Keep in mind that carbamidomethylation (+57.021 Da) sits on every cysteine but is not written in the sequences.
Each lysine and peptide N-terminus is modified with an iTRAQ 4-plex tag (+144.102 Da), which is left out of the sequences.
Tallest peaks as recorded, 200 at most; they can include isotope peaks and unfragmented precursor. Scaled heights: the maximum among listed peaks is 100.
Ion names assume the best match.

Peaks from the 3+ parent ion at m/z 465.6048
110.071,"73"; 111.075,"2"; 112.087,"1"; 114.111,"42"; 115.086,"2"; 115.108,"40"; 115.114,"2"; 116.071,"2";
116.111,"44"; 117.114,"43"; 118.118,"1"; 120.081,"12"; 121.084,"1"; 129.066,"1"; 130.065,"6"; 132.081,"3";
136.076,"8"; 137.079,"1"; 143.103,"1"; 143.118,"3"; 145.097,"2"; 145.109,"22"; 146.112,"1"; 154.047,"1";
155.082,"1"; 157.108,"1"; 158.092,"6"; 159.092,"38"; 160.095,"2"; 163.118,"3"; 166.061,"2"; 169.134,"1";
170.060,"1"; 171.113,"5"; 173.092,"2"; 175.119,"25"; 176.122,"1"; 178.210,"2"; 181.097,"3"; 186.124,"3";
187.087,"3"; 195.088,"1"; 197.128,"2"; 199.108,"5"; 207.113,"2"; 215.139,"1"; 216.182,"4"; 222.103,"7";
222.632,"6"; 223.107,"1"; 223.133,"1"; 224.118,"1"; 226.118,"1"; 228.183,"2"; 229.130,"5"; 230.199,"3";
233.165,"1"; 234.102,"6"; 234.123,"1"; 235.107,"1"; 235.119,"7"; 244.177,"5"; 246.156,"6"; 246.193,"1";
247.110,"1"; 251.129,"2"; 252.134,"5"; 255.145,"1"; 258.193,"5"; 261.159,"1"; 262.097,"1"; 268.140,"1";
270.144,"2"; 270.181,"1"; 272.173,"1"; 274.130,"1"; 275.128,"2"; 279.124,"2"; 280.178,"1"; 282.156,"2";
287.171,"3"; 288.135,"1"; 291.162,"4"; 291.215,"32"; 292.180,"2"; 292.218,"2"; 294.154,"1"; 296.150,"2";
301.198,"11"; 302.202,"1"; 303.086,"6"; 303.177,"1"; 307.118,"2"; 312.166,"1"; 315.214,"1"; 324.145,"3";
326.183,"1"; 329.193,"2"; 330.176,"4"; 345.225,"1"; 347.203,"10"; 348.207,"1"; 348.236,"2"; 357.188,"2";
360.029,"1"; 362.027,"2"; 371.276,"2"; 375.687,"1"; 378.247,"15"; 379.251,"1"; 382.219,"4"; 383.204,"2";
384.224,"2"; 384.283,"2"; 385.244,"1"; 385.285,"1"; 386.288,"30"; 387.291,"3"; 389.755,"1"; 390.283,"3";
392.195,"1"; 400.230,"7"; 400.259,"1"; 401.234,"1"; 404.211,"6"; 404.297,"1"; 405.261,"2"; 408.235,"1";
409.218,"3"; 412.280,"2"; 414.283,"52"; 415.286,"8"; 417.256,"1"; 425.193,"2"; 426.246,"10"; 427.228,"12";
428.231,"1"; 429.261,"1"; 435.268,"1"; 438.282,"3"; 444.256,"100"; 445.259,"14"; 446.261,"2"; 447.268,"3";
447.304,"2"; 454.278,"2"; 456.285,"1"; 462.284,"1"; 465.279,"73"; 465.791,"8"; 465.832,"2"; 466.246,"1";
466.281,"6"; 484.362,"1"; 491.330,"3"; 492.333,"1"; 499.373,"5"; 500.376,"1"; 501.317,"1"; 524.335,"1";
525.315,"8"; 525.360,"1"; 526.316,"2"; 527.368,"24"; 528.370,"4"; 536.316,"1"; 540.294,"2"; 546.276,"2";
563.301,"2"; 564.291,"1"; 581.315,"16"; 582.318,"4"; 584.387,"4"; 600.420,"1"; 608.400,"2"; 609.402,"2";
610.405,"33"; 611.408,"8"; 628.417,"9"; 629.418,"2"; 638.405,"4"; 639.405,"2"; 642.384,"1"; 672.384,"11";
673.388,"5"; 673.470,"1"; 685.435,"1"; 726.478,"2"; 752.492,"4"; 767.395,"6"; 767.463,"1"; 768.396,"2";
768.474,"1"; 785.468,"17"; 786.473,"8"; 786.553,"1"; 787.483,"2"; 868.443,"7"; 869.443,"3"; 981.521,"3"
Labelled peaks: {"175.119": "y1 +R", "246.156": "y2 +A", "347.203": "y3 +T", "444.256": "y4 +P", "222.632": "y4^2", "581.315": "y5 +H", "291.162": "y5^2", "767.395": "y6 +W", "868.443": "y7 +T", "981.521": "y8 +I", "244.177": "b1 +V", "301.198": "b2 +G", "414.283": "b3 +I", "527.368": "b4 +I", "628.417": "b5 +T", "157.108": "y1-18", "158.092": "y1-17", "229.130": "y2-17", "329.193": "y3-18", "330.176": "y3-17", "426.246": "y4-18", "427.228": "y4-17", "563.301": "y5-18", "564.291": "y5-17", "282.156": "y5-18^2", "375.687": "y6-17^2", "610.405": "b5-18", "216.182": "a1", "386.288": "a3", "499.373": "a4", "600.420": "a5", "143.118": "internal-GI-28", "145.097": "internal-TA-28", "155.082": "internal-TA-18", "171.113": "internal-GI", "173.092": "internal-TA", "181.097": "internal-PT-18", "197.128": "internal-IT-18", "199.108": "internal-PT", "215.139": "internal-IT", "235.119": "internal-HP", "252.134": "internal-PTA-18", "270.144": "internal-PTA", "288.135": "internal-TW", "296.150": "internal-WH-28", "324.145": "internal-WH", "385.244": "internal-GIIT", "425.193": "internal-TWH", "110.071": "immonium H", "112.087": "immonium R-17", "159.092": "immonium W", "145.109": "whole tag", "114.111": "reporter", "115.108": "reporter", "115.114": "reporter", "116.111": "reporter", "117.114": "reporter", "111.075": "immonium H M+1", "118.118": "reporter M+1", "146.112": "whole tag M+1", "160.095": "immonium W M+1", "176.122": "y1 M+1", "223.133": "y4^2 M+1", "302.202": "b2 M+1", "348.207": "y3 M+1", "387.291": "a3 M+1", "415.286": "b3 M+1", "428.231": "y4-17 M+1", "445.259": "y4 M+1", "446.261": "y4 M+2", "500.376": "a4 M+1", "528.370": "b4 M+1", "582.318": "y5 M+1", "611.408": "b5-18 M+1", "629.418": "b5 M+1", "768.396": "y6 M+1", "869.443": "y7 M+1"}
Candidate sequences: {"VGIITWHPTAR": 0.99}
Mods: only the fixed ones | Calculated monoisotopic mass: 1393.7952 Da | Error: -1.9 ppm | Intensity explained: 66% | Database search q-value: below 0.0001 | Source protein: Coronin-1B (Coro1b, Q9WUM3) | Position in protein: 135-145 | Observed mass: 1393.793 Da

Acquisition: Taxon: Mus musculus. The sample: material: sperm; itraq mix: Cmtm4 knockout and wild type. The digesting enzyme was trypsin. Source instrument: Q Exactive.